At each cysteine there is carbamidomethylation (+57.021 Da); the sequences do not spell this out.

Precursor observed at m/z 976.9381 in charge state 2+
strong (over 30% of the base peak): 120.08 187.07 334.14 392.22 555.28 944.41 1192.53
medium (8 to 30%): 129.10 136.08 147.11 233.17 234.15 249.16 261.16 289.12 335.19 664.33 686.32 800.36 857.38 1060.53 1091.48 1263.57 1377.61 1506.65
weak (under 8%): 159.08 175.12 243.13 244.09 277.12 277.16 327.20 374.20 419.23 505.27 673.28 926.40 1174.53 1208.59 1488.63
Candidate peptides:
  GEFIENATFSGNMYGTSK, 99%
PTMs: none
Molecular formula: C85H125N21O30S
Theoretical neutral mass: 1951.8622 Da
Bond coverage: 15 of 17
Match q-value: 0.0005
Neutral mass: 1951.862 Da
Ion assignments:
147.11,y1
234.15,y2
335.19,y3
555.28,y5
686.32,y6
800.36,y7
857.38,y8
944.41,y9
1091.48,y10
1192.53,y11
1263.57,y12
1377.61,y13
1506.65,y14
187.07,b2
334.14,b3
129.10,y1-H2O
374.20,y4-H2O
926.40,y9-H2O
1174.53,y11-H2O
1488.63,y14-H2O
673.28,b6-NH3
159.08,a2
233.17,internal FI-CO
243.13,internal IE
244.09,internal EN
261.16,internal FI
277.12,internal EF
120.08,F immonium
136.08,Y immonium

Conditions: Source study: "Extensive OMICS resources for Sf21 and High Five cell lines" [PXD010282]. Organisms in this study: Spodoptera frugiperda and Trichoplusia ni. Sample conditions: strain: Sf21; material: cells; extract: tryptic peptides, high pH reversed-phase prefractionated; method: MaxQuant Andromeda peak list, HCD FTMS. The proteins had been digested by trypsin. Where isotope peaks gave a fragment's charge, it was converted to its singly charged m/z.